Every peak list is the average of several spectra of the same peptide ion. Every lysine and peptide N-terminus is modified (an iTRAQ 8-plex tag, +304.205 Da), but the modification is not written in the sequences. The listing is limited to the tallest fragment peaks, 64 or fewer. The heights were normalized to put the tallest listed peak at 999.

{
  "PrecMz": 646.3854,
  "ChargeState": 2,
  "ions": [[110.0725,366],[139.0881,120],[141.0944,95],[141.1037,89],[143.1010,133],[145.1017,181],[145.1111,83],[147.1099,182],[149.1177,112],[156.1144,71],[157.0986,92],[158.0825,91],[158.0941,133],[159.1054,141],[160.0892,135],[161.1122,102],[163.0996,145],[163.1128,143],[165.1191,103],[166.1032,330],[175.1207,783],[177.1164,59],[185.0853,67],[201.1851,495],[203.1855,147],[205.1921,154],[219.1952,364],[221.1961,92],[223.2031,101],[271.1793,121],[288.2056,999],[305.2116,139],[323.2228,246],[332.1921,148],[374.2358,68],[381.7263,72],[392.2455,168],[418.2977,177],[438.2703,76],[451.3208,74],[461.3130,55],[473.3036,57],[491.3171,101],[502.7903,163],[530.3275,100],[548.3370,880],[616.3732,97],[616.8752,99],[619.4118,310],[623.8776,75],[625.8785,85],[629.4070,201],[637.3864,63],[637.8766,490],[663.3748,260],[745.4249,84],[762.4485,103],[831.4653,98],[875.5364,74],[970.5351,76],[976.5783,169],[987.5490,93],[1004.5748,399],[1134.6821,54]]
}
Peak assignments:
  175.12 y1
  288.21 y2
  530.33 y4
  629.41 y5
  831.47 y7
  461.31 b1
  663.37 b3
  762.45 b4
  381.73 b4(2+)
  875.54 b5
  438.27 b5(2+)
  1004.57 b6
  502.79 b6(2+)
  158.09 y1-17
  271.18 y2-17
  745.42 b4-17
  987.55 b6-17
  976.58 a6
  637.39 prec-18(2+)
  637.88 prec-17(2+)
  305.21 cleaved tag
Plausible peptides:
1. RSDVIEIR | 0.99
Chemical formula: C48[13C]7H98N17[15N]O17
Organism: Escherichia coli
Order taken from the database: S2-D3

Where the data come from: The material is from Escherichia coli. Fragmentation type: HCD.